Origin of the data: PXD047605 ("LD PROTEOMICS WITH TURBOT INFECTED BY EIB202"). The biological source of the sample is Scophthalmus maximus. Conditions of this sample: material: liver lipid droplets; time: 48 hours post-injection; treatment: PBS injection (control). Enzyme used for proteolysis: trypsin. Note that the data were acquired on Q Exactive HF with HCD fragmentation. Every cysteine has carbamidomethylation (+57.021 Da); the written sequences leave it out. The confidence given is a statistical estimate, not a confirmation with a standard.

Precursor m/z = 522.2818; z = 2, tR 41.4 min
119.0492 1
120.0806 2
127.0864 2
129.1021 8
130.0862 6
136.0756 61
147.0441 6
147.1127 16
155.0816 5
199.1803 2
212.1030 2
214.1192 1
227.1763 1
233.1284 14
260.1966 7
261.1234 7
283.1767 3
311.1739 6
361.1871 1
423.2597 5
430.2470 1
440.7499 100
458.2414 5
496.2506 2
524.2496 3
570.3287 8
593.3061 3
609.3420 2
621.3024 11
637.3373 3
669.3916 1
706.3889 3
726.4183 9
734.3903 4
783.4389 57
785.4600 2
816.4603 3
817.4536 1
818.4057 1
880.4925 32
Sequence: YPGGVFYLK
Match confidence: secure
Other candidates: none
PTMs: none
Formula: C53H74N10O12
Calculated mass: 1042.5488 Da
Precursor error: +0.3 ppm
Bonds covered: 8 of 8
Assigned peaks:
| m/z | ion |
|---|---|
| 120.0806 | immonium F |
| 127.0864 | internal PG-CO |
| 129.1021 | y1-H2O+ |
| 130.0862 | y1-NH3+ |
| 136.0756 | immonium Y |
| 147.1127 | y1+ |
| 155.0816 | internal PG |
| 212.1030 | internal PGG |
| 214.1192 | internal GGV |
| 233.1284 | a2+ |
| 260.1966 | y2+ |
| 261.1234 | b2+ |
| 311.1739 | internal PGGV |
| 361.1871 | internal GGVF |
| 423.2597 | y3+ |
| 440.7499 | y8++ |
| 458.2414 | internal PGGVF |
| 570.3287 | y4+ |
| 593.3061 | a6+ |
| 621.3024 | b6+ |
| 669.3916 | y5+ |
| 726.4183 | y6+ |
| 783.4389 | y7+ |
| 880.4925 | y8+ |